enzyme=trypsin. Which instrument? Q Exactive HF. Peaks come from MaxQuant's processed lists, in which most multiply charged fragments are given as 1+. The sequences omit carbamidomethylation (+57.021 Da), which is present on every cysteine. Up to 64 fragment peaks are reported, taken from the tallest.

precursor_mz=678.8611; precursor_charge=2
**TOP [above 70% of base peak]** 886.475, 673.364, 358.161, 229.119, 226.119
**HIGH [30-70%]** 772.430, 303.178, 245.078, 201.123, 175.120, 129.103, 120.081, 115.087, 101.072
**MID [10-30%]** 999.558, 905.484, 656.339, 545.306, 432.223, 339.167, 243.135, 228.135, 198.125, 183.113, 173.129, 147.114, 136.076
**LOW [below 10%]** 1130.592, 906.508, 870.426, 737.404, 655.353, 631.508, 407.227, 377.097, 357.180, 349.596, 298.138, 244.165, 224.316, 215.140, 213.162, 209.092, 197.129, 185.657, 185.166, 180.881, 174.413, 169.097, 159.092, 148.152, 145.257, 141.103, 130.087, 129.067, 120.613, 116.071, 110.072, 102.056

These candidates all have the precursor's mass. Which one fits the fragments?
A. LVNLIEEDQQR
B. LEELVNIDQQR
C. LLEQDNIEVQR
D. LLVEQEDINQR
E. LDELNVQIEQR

Option: E; peptide: LDELNVQIEQR. Totals of matched b and y ions: 3 for A, 3 for B, 2 for C, 2 for D and 10 for E.

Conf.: very high
Marked peaks:
* 101.072 = imm(Q)
* 102.056 = imm(E)
* 175.120 = y1
* 201.123 = a2
* 215.140 = int(EL-CO)
* 228.135 = int(LN)
* 229.119 = b2
* 243.135 = int(EL)
* 245.078 = int(DE)
* 303.178 = y2
* 339.167 = int(ELN-H2O)
* 357.180 = int(ELN)
* 358.161 = b3
* 432.223 = y3
* 545.306 = y4
* 655.353 = y5-H2O
* 656.339 = y5-NH3
* 673.364 = y5
* 772.430 = y6
* 886.475 = y7
* 999.558 = y8